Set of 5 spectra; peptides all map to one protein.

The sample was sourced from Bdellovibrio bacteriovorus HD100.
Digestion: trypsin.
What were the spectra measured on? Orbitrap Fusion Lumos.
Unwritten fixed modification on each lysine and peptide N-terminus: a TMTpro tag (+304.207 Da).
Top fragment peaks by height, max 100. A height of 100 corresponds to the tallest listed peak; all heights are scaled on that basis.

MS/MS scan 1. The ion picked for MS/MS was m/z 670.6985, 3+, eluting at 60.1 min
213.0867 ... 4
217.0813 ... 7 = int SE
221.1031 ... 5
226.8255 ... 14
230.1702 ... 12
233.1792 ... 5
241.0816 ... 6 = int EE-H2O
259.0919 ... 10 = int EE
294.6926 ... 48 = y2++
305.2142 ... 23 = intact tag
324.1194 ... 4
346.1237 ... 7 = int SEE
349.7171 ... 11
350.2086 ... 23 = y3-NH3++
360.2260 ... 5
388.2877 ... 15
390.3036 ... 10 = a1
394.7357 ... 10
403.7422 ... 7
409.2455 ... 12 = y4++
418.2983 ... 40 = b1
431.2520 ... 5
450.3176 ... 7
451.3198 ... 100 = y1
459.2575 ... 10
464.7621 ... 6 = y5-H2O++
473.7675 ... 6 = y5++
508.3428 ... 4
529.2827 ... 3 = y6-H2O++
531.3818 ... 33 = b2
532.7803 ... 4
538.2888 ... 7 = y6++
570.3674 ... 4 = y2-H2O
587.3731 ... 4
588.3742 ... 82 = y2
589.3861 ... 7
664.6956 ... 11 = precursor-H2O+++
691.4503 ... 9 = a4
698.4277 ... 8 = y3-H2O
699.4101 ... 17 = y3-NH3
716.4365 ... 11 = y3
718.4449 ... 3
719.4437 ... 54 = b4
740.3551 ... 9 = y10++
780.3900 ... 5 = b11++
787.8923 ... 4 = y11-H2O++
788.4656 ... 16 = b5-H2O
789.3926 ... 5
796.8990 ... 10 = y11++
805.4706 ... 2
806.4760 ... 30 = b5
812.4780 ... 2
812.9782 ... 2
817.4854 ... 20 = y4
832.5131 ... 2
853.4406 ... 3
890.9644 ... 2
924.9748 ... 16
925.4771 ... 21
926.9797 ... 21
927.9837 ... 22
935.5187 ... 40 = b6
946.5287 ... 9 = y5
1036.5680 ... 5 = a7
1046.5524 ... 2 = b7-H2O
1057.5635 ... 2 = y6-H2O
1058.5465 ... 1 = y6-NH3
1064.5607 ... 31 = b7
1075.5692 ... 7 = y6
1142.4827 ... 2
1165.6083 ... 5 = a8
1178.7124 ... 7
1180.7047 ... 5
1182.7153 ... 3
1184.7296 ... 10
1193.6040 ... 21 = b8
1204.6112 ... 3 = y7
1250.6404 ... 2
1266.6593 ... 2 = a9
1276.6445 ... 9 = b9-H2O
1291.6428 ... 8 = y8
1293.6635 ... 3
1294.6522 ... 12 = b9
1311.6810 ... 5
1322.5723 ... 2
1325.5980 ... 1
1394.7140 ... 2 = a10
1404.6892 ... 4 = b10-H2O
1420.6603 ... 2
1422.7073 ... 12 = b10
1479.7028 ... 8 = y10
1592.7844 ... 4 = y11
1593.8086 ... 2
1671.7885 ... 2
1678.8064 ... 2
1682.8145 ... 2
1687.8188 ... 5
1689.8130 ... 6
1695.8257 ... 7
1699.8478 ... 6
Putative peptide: LLGMSEEETQHK - 99%

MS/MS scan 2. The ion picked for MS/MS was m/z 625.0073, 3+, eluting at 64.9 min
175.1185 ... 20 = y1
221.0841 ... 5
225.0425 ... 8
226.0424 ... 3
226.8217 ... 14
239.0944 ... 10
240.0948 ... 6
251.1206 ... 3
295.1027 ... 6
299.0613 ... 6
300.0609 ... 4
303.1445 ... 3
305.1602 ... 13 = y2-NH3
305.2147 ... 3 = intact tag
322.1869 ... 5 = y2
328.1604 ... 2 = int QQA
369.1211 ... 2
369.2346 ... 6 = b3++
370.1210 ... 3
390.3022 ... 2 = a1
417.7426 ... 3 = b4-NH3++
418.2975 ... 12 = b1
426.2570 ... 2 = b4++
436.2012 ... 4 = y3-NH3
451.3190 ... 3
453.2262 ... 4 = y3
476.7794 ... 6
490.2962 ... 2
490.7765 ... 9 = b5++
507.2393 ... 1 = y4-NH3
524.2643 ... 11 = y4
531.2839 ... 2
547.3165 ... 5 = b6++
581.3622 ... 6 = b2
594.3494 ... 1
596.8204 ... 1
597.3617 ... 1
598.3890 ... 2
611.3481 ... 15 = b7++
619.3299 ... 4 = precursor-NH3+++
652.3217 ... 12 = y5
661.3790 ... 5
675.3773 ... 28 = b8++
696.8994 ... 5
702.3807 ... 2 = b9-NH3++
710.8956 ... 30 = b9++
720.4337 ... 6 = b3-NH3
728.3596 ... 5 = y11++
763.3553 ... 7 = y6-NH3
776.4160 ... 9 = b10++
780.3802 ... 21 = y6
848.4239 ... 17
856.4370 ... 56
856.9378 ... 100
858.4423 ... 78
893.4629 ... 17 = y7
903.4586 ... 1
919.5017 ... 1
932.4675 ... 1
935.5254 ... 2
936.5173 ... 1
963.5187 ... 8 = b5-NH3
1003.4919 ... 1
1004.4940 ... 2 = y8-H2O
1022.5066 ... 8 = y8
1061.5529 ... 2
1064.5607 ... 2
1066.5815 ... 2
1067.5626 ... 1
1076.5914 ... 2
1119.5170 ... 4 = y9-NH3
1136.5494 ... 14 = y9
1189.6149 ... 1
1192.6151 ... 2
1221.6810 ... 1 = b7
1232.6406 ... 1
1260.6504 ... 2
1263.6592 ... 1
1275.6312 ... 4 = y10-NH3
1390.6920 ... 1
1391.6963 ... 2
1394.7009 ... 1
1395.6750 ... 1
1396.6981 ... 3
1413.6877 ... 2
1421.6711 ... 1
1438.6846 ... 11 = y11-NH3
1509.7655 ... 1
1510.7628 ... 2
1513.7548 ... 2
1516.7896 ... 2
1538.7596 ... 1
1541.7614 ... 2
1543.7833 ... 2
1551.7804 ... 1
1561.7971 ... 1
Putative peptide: IYRNEIQQAMFR - 99%

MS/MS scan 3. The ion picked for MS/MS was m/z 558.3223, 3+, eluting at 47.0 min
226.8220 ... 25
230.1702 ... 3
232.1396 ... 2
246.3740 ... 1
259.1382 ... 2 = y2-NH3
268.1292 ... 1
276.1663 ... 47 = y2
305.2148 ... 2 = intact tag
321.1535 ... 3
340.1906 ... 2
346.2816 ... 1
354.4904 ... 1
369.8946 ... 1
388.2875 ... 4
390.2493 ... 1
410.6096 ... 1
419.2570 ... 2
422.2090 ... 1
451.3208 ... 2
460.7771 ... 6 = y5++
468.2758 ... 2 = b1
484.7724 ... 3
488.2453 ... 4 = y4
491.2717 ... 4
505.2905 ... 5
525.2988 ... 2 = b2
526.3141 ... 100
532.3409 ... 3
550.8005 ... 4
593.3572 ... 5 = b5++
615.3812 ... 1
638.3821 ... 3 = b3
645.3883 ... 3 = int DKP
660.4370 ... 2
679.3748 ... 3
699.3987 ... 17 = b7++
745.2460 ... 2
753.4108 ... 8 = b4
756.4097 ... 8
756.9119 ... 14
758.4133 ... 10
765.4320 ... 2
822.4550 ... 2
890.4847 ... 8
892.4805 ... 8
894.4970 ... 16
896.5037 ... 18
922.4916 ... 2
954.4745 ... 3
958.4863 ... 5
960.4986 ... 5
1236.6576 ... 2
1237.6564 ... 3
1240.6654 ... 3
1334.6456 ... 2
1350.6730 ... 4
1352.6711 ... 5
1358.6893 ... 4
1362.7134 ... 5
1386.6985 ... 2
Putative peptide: YGIDKPDTR - 99%

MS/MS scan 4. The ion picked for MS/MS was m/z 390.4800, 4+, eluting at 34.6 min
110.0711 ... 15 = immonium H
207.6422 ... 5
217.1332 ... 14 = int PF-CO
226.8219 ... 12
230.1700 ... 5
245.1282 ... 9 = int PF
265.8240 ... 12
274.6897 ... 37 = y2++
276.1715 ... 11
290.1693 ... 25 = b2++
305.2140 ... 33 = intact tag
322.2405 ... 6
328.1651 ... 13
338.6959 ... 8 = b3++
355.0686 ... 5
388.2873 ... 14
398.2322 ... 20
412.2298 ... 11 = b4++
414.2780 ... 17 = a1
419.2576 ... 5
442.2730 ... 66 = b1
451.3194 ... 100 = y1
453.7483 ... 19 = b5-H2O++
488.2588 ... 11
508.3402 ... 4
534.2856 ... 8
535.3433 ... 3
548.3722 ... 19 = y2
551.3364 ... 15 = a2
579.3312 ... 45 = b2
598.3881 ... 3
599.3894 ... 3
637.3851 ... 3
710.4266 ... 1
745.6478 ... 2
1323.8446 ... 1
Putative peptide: HHPFTSPK - 99%

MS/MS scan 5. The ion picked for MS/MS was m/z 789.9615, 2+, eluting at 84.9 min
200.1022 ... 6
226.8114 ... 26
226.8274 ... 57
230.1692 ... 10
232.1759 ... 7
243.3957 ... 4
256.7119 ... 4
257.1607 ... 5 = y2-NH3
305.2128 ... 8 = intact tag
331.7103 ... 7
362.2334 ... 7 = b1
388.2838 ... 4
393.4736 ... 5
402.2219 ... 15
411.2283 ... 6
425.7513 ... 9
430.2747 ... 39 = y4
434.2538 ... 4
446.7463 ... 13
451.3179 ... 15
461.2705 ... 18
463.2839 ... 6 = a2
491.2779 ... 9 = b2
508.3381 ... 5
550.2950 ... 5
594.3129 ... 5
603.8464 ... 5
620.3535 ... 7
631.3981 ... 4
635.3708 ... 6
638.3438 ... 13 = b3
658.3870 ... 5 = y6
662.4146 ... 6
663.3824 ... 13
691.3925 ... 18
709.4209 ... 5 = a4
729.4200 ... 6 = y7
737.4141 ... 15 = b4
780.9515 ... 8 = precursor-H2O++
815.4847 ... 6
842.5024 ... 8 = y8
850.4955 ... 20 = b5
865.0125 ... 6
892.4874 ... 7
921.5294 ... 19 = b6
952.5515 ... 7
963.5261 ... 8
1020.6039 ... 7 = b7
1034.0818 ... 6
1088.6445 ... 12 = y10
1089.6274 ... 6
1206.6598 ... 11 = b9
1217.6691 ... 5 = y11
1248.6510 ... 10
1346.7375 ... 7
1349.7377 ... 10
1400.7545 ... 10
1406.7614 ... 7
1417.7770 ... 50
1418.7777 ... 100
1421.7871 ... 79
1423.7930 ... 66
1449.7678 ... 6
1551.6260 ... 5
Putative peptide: GEFVLAVEGVVR - 99%

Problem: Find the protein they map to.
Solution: Aspartate--tRNA(Asp/Asn) ligase (aspS, Q6MI59).

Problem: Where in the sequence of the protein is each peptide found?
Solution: GEFVLAVEGVVR (109-120), YGIDKPDTR (324-332), HHPFTSPK (489-496), IYRNEIQQAMFR (535-546), LLGMSEEETQHK (547-558).

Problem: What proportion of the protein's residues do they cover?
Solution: Out of 642 residues, 53; that is 8%.